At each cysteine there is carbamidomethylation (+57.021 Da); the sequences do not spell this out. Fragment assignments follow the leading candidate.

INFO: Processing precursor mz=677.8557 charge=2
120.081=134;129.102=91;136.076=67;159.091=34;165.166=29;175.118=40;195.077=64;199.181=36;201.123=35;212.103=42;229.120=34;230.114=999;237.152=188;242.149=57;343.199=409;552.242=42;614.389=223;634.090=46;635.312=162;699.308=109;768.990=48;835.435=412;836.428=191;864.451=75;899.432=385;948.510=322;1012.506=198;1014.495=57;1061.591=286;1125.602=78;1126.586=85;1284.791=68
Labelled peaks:
  175.118 y1
  552.242 y4
  699.308 y5
  899.432 y7
  1012.506 y8
  1125.602 y9
  230.114 b2
  343.199 b3
  635.312 y5-CH4SO
  835.435 y7-CH4SO
  948.510 y8-CH4SO
  1061.591 y9-CH4SO
  212.103 b2-H2O
  201.123 int IS
  242.149 int QL
  120.081 imm(F)
Ranking:
1. TQLISIFTEM[Oxidation]R, 99%
Chemical formula: C59H99N15O19S
Theoretical neutral mass: 1353.6962 Da
Precursor error: +0.4 ppm
Bonds covered: 6 of 10
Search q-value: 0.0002
Protein match: Uncharacterized protein (CG2164, Q8IMJ2)
Location: 481-491
Species: Drosophila melanogaster
Neutral mass: 1353.697 Da

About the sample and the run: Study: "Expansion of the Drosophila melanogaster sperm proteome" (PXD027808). Sample species: Drosophila melanogaster. Sample conditions: strain: w1118; material: sperm from seminal vesicles; time: 7 days old; medium: cornmeal medium. Digestion of the proteins employed trypsin. The experiment used Q Exactive as its mass spectrometer.